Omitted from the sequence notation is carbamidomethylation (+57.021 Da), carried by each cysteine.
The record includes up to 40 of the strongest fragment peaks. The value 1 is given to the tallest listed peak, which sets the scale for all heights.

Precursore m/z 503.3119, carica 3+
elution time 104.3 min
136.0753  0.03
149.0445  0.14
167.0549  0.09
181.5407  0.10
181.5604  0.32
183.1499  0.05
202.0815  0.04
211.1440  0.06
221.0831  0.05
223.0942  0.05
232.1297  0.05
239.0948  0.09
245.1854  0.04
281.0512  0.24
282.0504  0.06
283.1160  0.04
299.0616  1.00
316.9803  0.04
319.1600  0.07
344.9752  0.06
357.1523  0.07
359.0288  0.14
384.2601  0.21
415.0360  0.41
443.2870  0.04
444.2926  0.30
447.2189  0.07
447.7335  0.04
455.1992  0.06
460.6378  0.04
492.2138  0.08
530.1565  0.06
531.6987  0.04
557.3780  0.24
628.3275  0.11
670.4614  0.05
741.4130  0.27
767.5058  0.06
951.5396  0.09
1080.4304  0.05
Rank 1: KAEELGLPILGVLR
Estimated probability: 0.90
Modifications: none; Molecular formula: C69H122N18O19; Theoretical neutral mass: 1506.9134 Da; Mass error: +0.3 ppm; Explained intensity: 26%; Cleavages seen: 5 of 13; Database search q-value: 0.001; Order not shown by the fragments: K1-G6, G11-R14
Ions assigned:
136.0753  0.03 <?>
149.0445  0.14 <?>
167.0549  0.09 <?>
181.5407  0.10 <?>
181.5604  0.32 <?>
183.1499  0.05 <?>
202.0815  0.04 <?>
211.1440  0.06 <?>
221.0831  0.05 <?>
223.0942  0.05 <?>
232.1297  0.05 <?>
239.0948  0.09 <?>
245.1854  0.04 <?>
281.0512  0.24 <?>
282.0504  0.06 <?>
283.1160  0.04 <?>
299.0616  1.00 <?>
316.9803  0.04 <?>
319.1600  0.07 <?>
344.9752  0.06 <?>
357.1523  0.07 <?>
359.0288  0.14 <?>
384.2601  0.21 <y7(2+)>
415.0360  0.41 <?>
443.2870  0.04 <?>
444.2926  0.30 <y4>
447.2189  0.07 <?>
447.7335  0.04 <?>
455.1992  0.06 <?>
460.6378  0.04 <?>
492.2138  0.08 <?>
530.1565  0.06 <?>
531.6987  0.04 <?>
557.3780  0.24 <y5>
628.3275  0.11 <b6>
670.4614  0.05 <y6>
741.4130  0.27 <b7>
767.5058  0.06 <y7>
951.5396  0.09 <b9>
1080.4304  0.05 <?>

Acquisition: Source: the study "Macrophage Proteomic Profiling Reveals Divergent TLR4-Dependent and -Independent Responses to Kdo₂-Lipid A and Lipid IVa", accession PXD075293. Source species: Mus musculus. Conditions of this sample: strain: immortalized bone-marrow-derived macrophages (iBMDM); material: cells; genotype: wild type; treatment: Pam3CSK4 priming then transfected Kdo2-lipid A (double stimulation); time: 6 h priming then 24 h transfection. Enzyme: trypsin. Fragmentation by HCD; spectra measured on LTQ Orbitrap Elite.